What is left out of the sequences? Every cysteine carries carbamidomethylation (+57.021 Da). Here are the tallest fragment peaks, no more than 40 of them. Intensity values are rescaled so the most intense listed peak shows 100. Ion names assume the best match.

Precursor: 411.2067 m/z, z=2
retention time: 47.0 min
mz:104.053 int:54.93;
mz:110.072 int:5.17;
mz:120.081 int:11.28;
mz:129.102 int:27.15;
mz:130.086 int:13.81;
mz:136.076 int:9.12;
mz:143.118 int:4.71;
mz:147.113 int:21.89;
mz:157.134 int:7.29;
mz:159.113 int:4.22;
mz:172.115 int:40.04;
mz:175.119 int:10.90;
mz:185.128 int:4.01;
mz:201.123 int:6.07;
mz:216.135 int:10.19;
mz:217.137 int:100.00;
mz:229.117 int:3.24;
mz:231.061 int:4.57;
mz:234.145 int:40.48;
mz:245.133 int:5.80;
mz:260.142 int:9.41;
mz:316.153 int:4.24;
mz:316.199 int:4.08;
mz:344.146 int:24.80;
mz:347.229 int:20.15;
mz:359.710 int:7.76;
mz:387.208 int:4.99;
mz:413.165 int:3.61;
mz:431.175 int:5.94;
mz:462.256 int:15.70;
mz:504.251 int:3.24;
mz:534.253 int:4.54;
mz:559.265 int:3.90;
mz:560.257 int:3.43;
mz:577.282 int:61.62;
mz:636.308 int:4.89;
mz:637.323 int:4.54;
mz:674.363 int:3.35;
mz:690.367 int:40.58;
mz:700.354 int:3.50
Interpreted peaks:
m/z 147.113: y1
m/z 234.145: y2
m/z 347.229: y3
m/z 462.256: y4
m/z 577.282: y5
m/z 690.367: y6
m/z 245.133: b2
m/z 129.102: y1-18
m/z 130.086: y1-17
m/z 216.135: y2-18
m/z 560.257: y5-17
m/z 217.137: a2
m/z 201.123: LS internal
m/z 229.117: ID internal
m/z 231.061: DD internal
m/z 316.153: DLS internal
m/z 344.146: IDD internal
m/z 431.175: DDLS internal
m/z 104.053: Imm-M
Candidates:
1. MIDDLSK - 99%
PTMs: none
Elemental formula: C34H60N8O13S
Calculated monoisotopic mass: 820.4001 Da
Share of listed intensity explained: 75%
Backbone bonds with an ion: 6 of 6
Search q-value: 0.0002
From protein: Ryanodine receptor 1 (Ryr1, E9PZQ0)
Protein positions: 3674-3680
Order taken from the database: none

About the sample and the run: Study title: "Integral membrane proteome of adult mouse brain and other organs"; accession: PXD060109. Sample source (organism): Mus musculus. Experimental condition: genotype: wild type; material: skeletal muscle; extract: integral membrane fraction (carbonate-extracted); time: adult. Peptides were produced with trypsin as the protease.